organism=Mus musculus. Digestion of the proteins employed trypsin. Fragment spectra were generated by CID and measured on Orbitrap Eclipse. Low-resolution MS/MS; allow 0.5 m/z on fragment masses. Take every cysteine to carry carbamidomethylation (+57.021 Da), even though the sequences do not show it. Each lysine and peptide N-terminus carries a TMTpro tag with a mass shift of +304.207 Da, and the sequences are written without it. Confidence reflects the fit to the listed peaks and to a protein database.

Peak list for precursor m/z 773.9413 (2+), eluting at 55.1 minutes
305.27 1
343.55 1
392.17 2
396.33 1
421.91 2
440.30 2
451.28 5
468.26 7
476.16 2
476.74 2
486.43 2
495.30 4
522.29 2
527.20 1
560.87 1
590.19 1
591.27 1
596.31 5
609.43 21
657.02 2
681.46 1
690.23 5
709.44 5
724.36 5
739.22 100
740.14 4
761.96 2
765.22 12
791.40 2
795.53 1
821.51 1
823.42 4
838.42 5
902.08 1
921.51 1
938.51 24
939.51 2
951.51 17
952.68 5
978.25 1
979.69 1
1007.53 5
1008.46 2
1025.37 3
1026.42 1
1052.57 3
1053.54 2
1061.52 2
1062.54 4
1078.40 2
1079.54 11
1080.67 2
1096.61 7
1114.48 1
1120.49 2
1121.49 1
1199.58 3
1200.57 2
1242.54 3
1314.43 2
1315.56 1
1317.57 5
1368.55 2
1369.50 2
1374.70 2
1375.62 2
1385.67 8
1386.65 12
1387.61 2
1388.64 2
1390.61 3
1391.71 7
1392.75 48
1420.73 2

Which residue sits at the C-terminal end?
It is lysine (K).

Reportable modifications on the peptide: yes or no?
None.

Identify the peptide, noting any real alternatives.
YSSPAAGSAK [high]

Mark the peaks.
y1 451.28, y2 522.29, y3 609.43, y9 1079.54, b1 468.26, b4 739.22, b7 938.51, b8 1025.37, b9 1096.61, y9-NH3 1062.54, b8-H2O 1007.53, a1 440.30, p-H2O 2+ 765.22, b4 isotope 740.14, b7 isotope 939.51, b8-H2O isotope 1008.46, b8 isotope 1026.42, y9 isotope 1080.67

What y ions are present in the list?
y1, y2, y3 and y9.

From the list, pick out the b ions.
b1, b4, b7, b8 and b9.

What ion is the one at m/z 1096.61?
The identity of the m/z 1096.61 peak is b9: the first 9 residues (YSSPAAGSA), charge 1+.

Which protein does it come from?
Retinoblastoma-like protein 1 (Rbl1, Q64701), residues 648 to 657.